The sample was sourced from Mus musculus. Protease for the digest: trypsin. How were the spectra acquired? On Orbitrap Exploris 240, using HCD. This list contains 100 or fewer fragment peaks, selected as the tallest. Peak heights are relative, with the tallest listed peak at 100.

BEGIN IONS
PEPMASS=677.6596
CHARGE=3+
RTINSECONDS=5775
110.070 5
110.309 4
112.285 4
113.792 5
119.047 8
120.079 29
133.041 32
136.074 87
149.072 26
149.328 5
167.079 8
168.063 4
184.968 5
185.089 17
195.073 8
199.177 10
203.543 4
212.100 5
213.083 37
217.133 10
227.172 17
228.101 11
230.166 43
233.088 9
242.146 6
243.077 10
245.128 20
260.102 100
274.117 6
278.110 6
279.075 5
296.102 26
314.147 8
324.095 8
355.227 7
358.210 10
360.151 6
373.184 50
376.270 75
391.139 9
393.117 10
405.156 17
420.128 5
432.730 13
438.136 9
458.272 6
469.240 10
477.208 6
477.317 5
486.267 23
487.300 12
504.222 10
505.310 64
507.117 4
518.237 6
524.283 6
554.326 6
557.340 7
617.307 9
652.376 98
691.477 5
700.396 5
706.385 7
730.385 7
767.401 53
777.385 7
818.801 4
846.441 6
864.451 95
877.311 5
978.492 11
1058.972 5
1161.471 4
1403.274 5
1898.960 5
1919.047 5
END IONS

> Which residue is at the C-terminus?
It is lysine (K).

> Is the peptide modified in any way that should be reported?
Yes, it has carbamidomethylation on C7 and a TMT 6/10/11-plex tag on K14.

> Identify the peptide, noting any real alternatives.
MQLIMLC[Carbamidomethyl]YNPDFEK[TMT6plex]
Probability: 0.99
Competing matches: none in contention

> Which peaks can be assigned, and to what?
| m/z | ion |
|---|---|
| 260.102 | b2 |
| 652.376 | y3 |
| 864.451 | y5 |
| 136.074 | Imm-Y |
| 376.270 | y1 |
| 505.310 | y2 |
| 767.401 | y4 |
| 373.184 | b3 |
| 230.166 | cleaved tag |
| 213.083 | internal PD |
| 133.041 | Imm-C(cam) |
| 120.079 | Imm-F |
| 296.102 | internal C[Carbamidomethyl]Y-CO |
| 486.267 | b4 |
| 245.128 | internal IM |
| 227.172 | internal LI |
| 405.156 | internal MLC[Carbamidomethyl] |
| 185.089 | internal PD-CO |
| 432.730 | y5²⁺ |
| 487.300 | y2-H2O |
| 978.492 | y6 |
| 217.133 | internal IM-CO |
| 469.240 | b4-NH3 |
| 358.210 | internal LIM |
| 199.177 | internal LI-CO |
| 243.077 | b2-NH3 |
| 438.136 | internal C[Carbamidomethyl]YN |
| 617.307 | b5 |
| 324.095 | internal C[Carbamidomethyl]Y |
| 730.385 | b6 |
| 355.227 | internal QLI |
| 360.151 | internal PDF |
| 846.441 | y5-H2O |
| 274.117 | internal LC[Carbamidomethyl] |
| 458.272 | a4 |
| 518.237 | internal IMLC[Carbamidomethyl] |
| 278.110 | internal YN |
| 242.146 | internal QL |
| 212.100 | internal NP |

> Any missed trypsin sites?
Missed cleavages: none.